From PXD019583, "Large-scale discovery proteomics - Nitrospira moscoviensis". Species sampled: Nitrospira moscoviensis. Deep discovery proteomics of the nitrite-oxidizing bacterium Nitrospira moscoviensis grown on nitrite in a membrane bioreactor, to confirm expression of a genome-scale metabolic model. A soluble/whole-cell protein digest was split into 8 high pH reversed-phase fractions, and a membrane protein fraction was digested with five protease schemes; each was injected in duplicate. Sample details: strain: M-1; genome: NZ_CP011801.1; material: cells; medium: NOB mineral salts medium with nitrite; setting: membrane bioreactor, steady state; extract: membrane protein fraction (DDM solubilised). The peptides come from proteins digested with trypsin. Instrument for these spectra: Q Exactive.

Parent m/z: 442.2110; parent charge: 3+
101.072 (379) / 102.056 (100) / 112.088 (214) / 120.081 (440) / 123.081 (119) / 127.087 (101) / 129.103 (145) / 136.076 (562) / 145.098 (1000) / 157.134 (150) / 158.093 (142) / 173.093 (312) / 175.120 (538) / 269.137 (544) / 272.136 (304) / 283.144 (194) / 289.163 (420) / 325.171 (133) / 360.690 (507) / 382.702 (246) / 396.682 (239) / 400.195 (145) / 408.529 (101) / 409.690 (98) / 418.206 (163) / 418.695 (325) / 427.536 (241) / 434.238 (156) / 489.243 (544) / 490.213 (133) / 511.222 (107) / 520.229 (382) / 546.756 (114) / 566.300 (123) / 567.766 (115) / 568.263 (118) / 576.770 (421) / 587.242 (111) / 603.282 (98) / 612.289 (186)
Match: TAIAAALADAENR with a calcium ion in place of two protons (+37.947 Da) (unlocalised)
ID confidence: fairly confident
Organism: Nitrospira moscoviensis
Observed mass: 1323.611 Da
Fragment ions: 175.12 -> y1, 289.16 -> y2, 418.21 -> y3, 489.24 -> y4, 520.23 -> y10(2+), 576.77 -> y11(2+), 612.29 -> y12(2+), 408.53 -> y12(3+), 173.09 -> b2, 158.09 -> y1-NH3, 272.14 -> y2-NH3, 400.20 -> y3-H2O, 511.22 -> y10-H2O(2+), 567.77 -> y11-H2O(2+), 568.26 -> y11-NH3(2+), 603.28 -> y12-H2O(2+), 145.10 -> a2, 102.06 -> Imm-E, 112.09 -> Imm-R-NH3